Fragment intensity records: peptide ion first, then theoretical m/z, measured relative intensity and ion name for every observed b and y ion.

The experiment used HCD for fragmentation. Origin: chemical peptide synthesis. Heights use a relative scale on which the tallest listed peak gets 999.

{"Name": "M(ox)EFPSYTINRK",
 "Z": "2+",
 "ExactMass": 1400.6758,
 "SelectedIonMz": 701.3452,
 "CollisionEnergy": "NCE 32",
 "peaks": [[147.1128, 10, "y1"], [277.0853, 350, "b2"], [303.2139, 20, "y2"], [417.2568, 40, "y3"], [424.1537, 400, "b3"], [441.2456, 10, "y7^2+"], [489.7720, 180, "y8^2+"], [530.3409, 40, "y4"], [563.3062, 140, "y9^2+"], [631.3886, 100, "y5"], [794.4519, 70, "y6"], [881.4839, 130, "y7"], [978.5367, 999, "y8"], [1125.6051, 140, "y9"], [1254.6477, 30, "y10"]]}

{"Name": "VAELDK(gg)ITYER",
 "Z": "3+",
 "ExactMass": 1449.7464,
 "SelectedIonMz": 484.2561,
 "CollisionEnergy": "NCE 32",
 "peaks": [[171.1128, 240, "b2"], [175.1190, 130, "y1"], [284.6399, 20, "y4^2+"], [300.1554, 80, "b3"], [304.1616, 110, "y2"], [413.2395, 20, "b4"], [462.2509, 60, "y6^2+"], [467.2249, 320, "y3"], [519.7643, 50, "y7^2+"], [528.2664, 20, "b5"], [568.2725, 999, "y4"], [576.3064, 80, "y8^2+"], [640.8277, 10, "y9^2+"], [676.3463, 40, "y10^2+"], [681.3566, 450, "y5"], [770.4043, 40, "b6"], [923.4945, 100, "y6"], [1038.5215, 200, "y7"], [1151.6055, 70, "y8"]]}

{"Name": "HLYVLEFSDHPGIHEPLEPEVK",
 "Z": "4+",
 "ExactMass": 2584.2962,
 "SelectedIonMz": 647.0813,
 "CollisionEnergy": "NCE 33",
 "peaks": [[147.1128, 490, "y1"], [246.1812, 420, "y2"], [251.1503, 999, "b2"], [406.2316, 380, "y7^2+"], [414.2136, 260, "b3"], [472.2766, 939, "y4"], [513.2820, 400, "b4"], [549.2756, 190, "b14^3+"], [592.2898, 200, "b15^3+"], [601.3192, 200, "y5"], [621.3011, 60, "b10^2+"], [626.3661, 200, "b5"], [672.8615, 170, "y12^2+"], [698.3383, 210, "b12^2+"], [705.3495, 90, "b18^3+"], [714.4033, 200, "y6"], [741.3910, 180, "y13^2+"], [754.8802, 430, "b13^2+"], [755.4086, 519, "b6"], [811.4560, 919, "y7"], [823.4097, 90, "b14^2+"], [842.4205, 90, "y15^2+"], [887.9310, 190, "b15^2+"], [915.9547, 150, "y16^2+"], [940.4986, 80, "y8"], [980.4760, 90, "y17^2+"], [1037.0181, 210, "y18^2+"], [1057.5208, 150, "b18^2+"], [1077.5575, 70, "y9"], [1104.5360, 150, "b9"], [1241.5950, 70, "b10"], [1344.7158, 60, "y12"]]}

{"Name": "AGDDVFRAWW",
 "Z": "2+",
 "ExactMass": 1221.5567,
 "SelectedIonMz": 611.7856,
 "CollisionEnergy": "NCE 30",
 "peaks": [[129.0659, 160, "b2"], [205.0972, 370, "y1"], [244.0928, 220, "b3"], [359.1198, 300, "b4"], [391.1765, 90, "y2"], [458.1881, 80, "b5"], [509.7407, 20, "b9^2+"], [618.3147, 240, "y4"], [761.3577, 150, "b7"], [765.3831, 999, "y5"], [832.3948, 250, "b8"], [864.4515, 300, "y6"], [979.4785, 270, "y7"], [1018.4741, 460, "b9"], [1094.5054, 170, "y8"], [1151.5269, 130, "y9"]]}

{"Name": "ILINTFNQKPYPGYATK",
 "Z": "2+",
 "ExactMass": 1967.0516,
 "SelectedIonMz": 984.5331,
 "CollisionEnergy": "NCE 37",
 "peaks": [[147.1128, 120, "y1"], [227.1754, 679, "b2"], [248.1605, 220, "y2"], [319.1976, 180, "y3"], [340.2595, 50, "b3"], [454.3024, 30, "b4"], [482.2609, 90, "y4"], [539.2824, 80, "y5"], [555.3501, 20, "b5"], [636.3351, 999, "y6"], [799.3985, 100, "y7"], [896.4512, 480, "y8"], [944.5200, 10, "b8"], [1024.5463, 110, "y9"], [1152.6047, 10, "y10"], [1266.6477, 60, "y11"], [1413.7162, 50, "y12"], [1514.7638, 20, "y13"], [1628.8068, 30, "y14"]]}

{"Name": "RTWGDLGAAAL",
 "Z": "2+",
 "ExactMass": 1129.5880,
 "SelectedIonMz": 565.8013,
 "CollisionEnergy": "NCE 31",
 "peaks": [[132.1019, 250, "y1"], [203.1390, 300, "y2"], [258.1561, 10, "b2"], [274.1761, 30, "y3"], [365.1876, 20, "b6^2+"], [393.6983, 230, "b7^2+"], [429.2169, 250, "b8^2+"], [464.7354, 90, "b9^2+"], [616.2838, 200, "b5"], [729.3679, 70, "b6"], [786.3893, 579, "b7"], [857.4265, 999, "b8"], [928.4636, 899, "b9"], [999.5007, 300, "b10"]]}